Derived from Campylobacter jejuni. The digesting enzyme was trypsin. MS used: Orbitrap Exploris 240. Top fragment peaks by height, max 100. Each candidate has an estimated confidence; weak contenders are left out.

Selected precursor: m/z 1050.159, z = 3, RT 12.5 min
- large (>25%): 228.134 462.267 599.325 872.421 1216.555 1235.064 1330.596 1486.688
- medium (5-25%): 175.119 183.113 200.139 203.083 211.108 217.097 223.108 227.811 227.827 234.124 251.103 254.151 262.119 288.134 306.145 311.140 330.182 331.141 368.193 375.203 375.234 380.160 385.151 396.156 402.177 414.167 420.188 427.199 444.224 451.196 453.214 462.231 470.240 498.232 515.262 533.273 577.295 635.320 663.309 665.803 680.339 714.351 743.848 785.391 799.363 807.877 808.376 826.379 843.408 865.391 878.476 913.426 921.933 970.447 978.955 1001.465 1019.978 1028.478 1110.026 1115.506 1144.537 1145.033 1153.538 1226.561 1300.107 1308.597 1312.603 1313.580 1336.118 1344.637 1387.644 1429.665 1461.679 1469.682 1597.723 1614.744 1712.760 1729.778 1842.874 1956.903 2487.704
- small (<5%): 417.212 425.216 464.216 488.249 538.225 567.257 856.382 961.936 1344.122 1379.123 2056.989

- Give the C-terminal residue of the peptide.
  Arginine (R).

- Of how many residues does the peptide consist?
  Its length is 28 residues.

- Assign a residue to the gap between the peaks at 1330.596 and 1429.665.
  Delta = 99.069; match: valine (V) (residue mass 99.068).

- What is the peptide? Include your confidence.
  LNFSAFYSYVNLDQGVNTNESADHSTVR
Confidence in the match: almost certain

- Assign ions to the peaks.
    175.119 y1
  375.234 y3
  462.267 y4
  599.325 y5
  714.351 y6
  785.391 y7
  872.421 y8
  1001.465 y9
  1115.506 y10
  1216.555 y11
  1330.596 y12
  665.803 y12^2
  1429.665 y13
  1486.688 y14
  743.848 y14^2
  1614.744 y15
  807.877 y15^2
  1729.778 y16
  865.391 y16^2
  1842.874 y17
  921.933 y17^2
  1956.903 y18
  978.955 y18^2
  1028.478 y19^2
  1110.026 y20^2
  1153.538 y21^2
  1235.064 y22^2
  1308.597 y23^2
  228.134 b2
  375.203 b3
  462.231 b4
  533.273 b5
  680.339 b6
  843.408 b7
  1313.580 y12-NH3
  1597.723 y15-NH3
  799.363 y15-NH3^2
  1712.760 y16-NH3
  856.382 y16-H2O^2
  970.447 y18-NH3^2
  1019.978 y19-NH3^2
  1144.537 y21-H2O^2
  1145.033 y21-NH3^2
  1226.561 y22-NH3^2
  211.108 b2-NH3
  444.224 b4-H2O
  515.262 b5-H2O
  663.309 b6-NH3
  826.379 b7-NH3
  200.139 a2
  223.108 int. YS-CO
  234.124 int. NF-CO
  251.103 int. YS
  262.119 int. NF
  288.134 int. FSA-H2O
  306.145 int. FSA
  311.140 int. FY
  396.156 int. YSY-H2O
  414.167 int. YSY
  420.188 int. NFSA
  425.216 int. HSTV
  453.214 int. FSAF
  464.216 int. SYVN
  808.376 y15^2 M+1

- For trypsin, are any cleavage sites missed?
  None were missed.